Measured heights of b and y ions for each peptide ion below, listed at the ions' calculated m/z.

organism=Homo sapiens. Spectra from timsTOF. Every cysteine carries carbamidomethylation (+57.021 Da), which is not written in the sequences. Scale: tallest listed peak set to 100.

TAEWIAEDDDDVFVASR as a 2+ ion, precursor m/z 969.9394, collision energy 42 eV
262.151(34) "y(2)"
302.135(95) "b(3)"
333.188(47) "y(3)"
432.257(34) "y(4)"
488.214(84) "b(4)"
579.325(87) "y(5)"
601.298(39) "b(5)"
672.335(68) "b(6)"
678.393(50) "y(6)"
908.447(76) "y(8)"
916.405(42) "b(8)"
1031.432(22) "b(9)"
1138.501(100) "y(10)"
1267.544(55) "y(11)"
1338.581(50) "y(12)"
1360.554(47) "b(12)"
1451.665(81) "y(13)"

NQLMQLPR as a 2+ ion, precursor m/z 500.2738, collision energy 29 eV
272.172(32) "y(2)"
356.193(39) "b(3)"
385.256(93) "y(3)"
513.314(33) "y(4)"
615.292(100) "b(5)"
644.355(77) "y(5)"
757.439(88) "y(6)"
885.497(62) "y(7)"

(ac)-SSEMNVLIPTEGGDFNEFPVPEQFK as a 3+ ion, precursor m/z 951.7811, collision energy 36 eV
294.181(19) "y(2)"
346.124(62) "b(3)"
422.240(28) "y(3)"
422.732(29) "y(7)++"
477.165(41) "b(4)"
496.266(100) "y(8)++"
591.208(48) "b(5)"
648.335(75) "y(5)"
690.276(42) "b(6)"
747.404(28) "y(6)"
803.360(52) "b(7)"
844.456(60) "y(7)"
916.444(48) "b(8)"
920.923(16) "y(16)++"
969.449(94) "y(17)++"
991.525(36) "y(8)"
1013.497(28) "b(9)"
1025.991(33) "y(18)++"
1082.533(33) "y(19)++"
1120.567(15) "y(9)"
1132.068(39) "y(20)++"
1189.089(42) "y(21)++"
1234.610(21) "y(10)"
1254.609(29) "y(22)++"

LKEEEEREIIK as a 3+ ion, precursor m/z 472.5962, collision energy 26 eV
260.197(96) "y(2)"
458.759(100) "y(7)++"
522.254(47) "b(8)++"
578.796(58) "b(9)++"
587.801(65) "y(9)++"
651.849(84) "y(10)++"
758.357(53) "b(6)"
916.510(39) "y(7)"
1043.500(45) "b(8)"

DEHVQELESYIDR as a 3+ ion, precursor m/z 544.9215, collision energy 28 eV
290.146(74) "y(2)"
369.656(100) "b(6)++"
382.136(29) "b(3)"
403.230(59) "y(3)"
481.204(91) "b(4)"
566.293(46) "y(4)"
609.263(61) "b(5)"
653.325(53) "y(5)"
738.305(69) "b(6)"
782.368(47) "y(6)"
851.389(48) "b(7)"
980.432(28) "b(8)"

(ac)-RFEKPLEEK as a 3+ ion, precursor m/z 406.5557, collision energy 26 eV
276.155(51) "y(2)"
308.171(84) "y(5)++"
350.692(26) "b(5)++"
405.198(56) "y(3)"
407.235(46) "b(6)++"
471.756(56) "b(7)++"
475.230(77) "b(3)"
518.282(78) "y(4)"
536.277(54) "b(8)++"
603.325(100) "b(4)"
615.335(34) "y(5)"
743.430(32) "y(6)"
813.462(31) "b(6)"

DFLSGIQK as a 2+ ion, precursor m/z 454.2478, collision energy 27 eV
263.103(29) "b(2)"
445.277(28) "y(4)"
520.240(34) "b(5)"
532.309(51) "y(5)"
645.393(100) "y(6)"

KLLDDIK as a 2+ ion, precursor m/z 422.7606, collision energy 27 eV
242.186(29) "b(2)"
260.197(27) "y(2)"
355.270(11) "b(3)"
375.224(28) "y(3)"
470.297(34) "b(4)"
490.251(22) "y(4)"
585.324(70) "b(5)"
603.335(100) "y(5)"
698.408(18) "b(6)"
716.419(42) "y(6)"

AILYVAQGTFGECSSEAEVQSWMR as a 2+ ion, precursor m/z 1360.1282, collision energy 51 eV
492.239(63) "y(3)"
707.329(60) "y(5)"
759.440(77) "b(7)"
816.461(100) "b(8)"
917.509(77) "b(9)"
935.440(53) "y(7)"
1121.599(79) "b(11)"
1135.520(100) "y(9)"
1222.552(74) "y(10)"

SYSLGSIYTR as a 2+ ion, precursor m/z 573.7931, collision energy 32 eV
251.103(46) "b(2)"
276.167(37) "y(2)"
338.135(58) "b(3)"
439.230(24) "y(3)"
508.240(22) "b(5)"
552.314(38) "y(4)"
595.272(38) "b(6)"
639.346(69) "y(5)"
696.367(100) "y(6)"
708.356(50) "b(7)"
809.452(64) "y(7)"
896.484(78) "y(8)"

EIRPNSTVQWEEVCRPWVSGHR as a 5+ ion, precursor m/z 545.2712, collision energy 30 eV
278.154(10) "y(5)++"
349.185(23) "b(6)++"
369.199(16) "y(3)"
399.235(20) "b(3)"
399.709(28) "b(7)++"
419.720(26) "y(7)++"
449.243(22) "b(8)++"
456.231(12) "y(4)"
497.770(17) "y(8)++"
513.272(20) "b(9)++"
555.300(20) "y(5)"
577.785(100) "y(9)++"
606.312(6) "b(10)++"
610.331(13) "b(5)"
627.320(80) "y(10)++"
670.833(12) "b(11)++"
691.841(62) "y(11)++"
697.363(27) "b(6)"
735.355(10) "b(12)++"
741.379(13) "y(6)"
756.362(37) "y(12)++"
798.410(19) "b(7)"
838.432(32) "y(7)"
849.402(37) "y(13)++"
897.479(18) "b(8)"
913.431(21) "y(14)++"
1025.537(14) "b(9)"

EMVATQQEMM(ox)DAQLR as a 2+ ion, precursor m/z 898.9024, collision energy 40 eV
288.203(58) "y(2)"
416.262(96) "y(3)"
431.196(100) "b(4)"
487.299(79) "y(4)"
532.244(74) "b(5)"
602.326(63) "y(5)"
660.302(35) "b(6)"
749.361(51) "y(6)"
788.361(79) "b(7)"
880.402(77) "y(7)"
917.403(39) "b(8)"
1009.444(50) "y(8)"
1048.444(46) "b(9)"
1137.503(51) "y(9)"
1195.479(54) "b(10)"
1265.561(32) "y(10)"
1366.609(38) "y(11)"

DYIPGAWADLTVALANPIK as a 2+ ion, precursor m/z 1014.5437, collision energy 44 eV
279.098(73) "b(2)"
357.250(54) "y(3)"
392.182(100) "b(3)"
471.293(30) "y(4)"
542.330(65) "y(5)"
655.414(64) "y(6)"
726.451(27) "y(7)"
803.372(50) "b(7)"
825.519(63) "y(8)"
874.409(60) "b(8)"
1102.520(80) "b(10)"
1154.678(28) "y(11)"
1203.568(27) "b(11)"
1411.794(75) "y(13)"

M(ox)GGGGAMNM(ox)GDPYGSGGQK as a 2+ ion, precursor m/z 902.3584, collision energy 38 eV
389.214(74) "y(4)"
476.246(50) "y(5)"
533.268(38) "y(6)"
578.206(26) "b(7)"
793.384(100) "y(8)"
965.432(53) "y(10)"
1011.333(32) "b(11)"
1112.468(34) "y(11)"
1226.511(27) "y(12)"
1271.449(53) "b(13)"
1328.470(47) "b(14)"